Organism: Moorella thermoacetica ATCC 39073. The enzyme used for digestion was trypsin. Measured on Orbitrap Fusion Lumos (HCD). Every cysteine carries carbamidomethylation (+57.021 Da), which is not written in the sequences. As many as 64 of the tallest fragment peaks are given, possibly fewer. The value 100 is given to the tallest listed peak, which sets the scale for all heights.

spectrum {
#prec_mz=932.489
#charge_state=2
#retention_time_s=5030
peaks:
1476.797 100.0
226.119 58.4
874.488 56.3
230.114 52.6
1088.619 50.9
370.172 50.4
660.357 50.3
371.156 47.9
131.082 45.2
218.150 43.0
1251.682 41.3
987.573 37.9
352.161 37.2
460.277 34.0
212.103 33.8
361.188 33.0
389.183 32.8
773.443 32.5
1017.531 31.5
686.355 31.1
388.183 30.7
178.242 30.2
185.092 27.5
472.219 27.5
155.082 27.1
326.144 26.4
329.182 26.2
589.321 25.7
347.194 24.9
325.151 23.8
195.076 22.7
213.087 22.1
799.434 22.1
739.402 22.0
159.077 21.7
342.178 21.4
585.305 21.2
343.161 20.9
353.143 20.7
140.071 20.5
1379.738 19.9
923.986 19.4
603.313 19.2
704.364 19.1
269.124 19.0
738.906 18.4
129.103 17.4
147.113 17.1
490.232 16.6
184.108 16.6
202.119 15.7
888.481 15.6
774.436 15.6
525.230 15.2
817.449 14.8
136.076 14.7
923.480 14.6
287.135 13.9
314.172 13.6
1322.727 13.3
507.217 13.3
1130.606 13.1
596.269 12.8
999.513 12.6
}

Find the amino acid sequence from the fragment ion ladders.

Precursor m/z = 932.489, charge = 2+, neutral mass = 1862.963 Da.

y series read C-terminus first; origin at water plus a proton (19.018):
y1 147.113: +128.095 = K
y2 218.150: +71.037 = A
y3 347.194: +129.044 = E
y4 460.277: +113.083 = L/I
y5 589.321: +129.044 = E
y6 660.357: +71.036 = A
y7 773.443: +113.086 = L/I
y8 874.488: +101.045 = T
y9 987.573: +113.085 = L/I
y10 1088.619: +101.046 = T
y11 1251.682: +163.063 = Y
y12 1322.727: +71.045 = A
y13 1379.738: +57.011 = G
y14 1476.797: +97.059 = P
From: last y ion; to: whole peptide (MH+); difference: 387.17 = a stretch that the mass alone does not identify

b series, read from the N-terminus, beginning at a proton (1.007):
b2 230.114: +229.107 = perhaps Q + T (order unknown)
b3 287.135: +57.021 = G
b4 388.183: +101.048 = T

From these steps alone: [gap 229.107]GTPGAYTLTLAELEAK. Mass does not tell L from I, so L stands for either.

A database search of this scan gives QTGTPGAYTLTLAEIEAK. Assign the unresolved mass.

QT weighs 229.106, for the gap of 229.107.
The whole peptide comes to 1862.963 Da, against 1862.963 measured.

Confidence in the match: 0.99
Fragment annotation:
y1-H2O 129.103
internal TG-CO 131.082
Y immonium 136.076
y1 147.113
internal PG 155.082
internal TG 159.077
a2 202.119
b2-H2O 212.103
b2-NH3 213.087
y2 218.150
internal PGA 226.119
b2 230.114
b3-H2O 269.124
b3 287.135
internal LAE 314.172
y3-H2O 329.182
y3 347.194
b4-H2O 370.172
b4-NH3 371.156
b4 388.183
internal PGAY 389.183
y4 460.277
internal PGAYT 490.232
b6-NH3 525.230
y5 589.321
b7-NH3 596.269
internal PGAYTL 603.313
y6 660.357
y14++ 738.906
y14++ 13C 739.402
y7 773.443
y8 874.488
precursor-H2O++ 923.480
precursor-H2O++ 13C 923.986
y9 987.573
y10 1088.619
y11 1251.682
y12 1322.727
y13 1379.738
y14 1476.797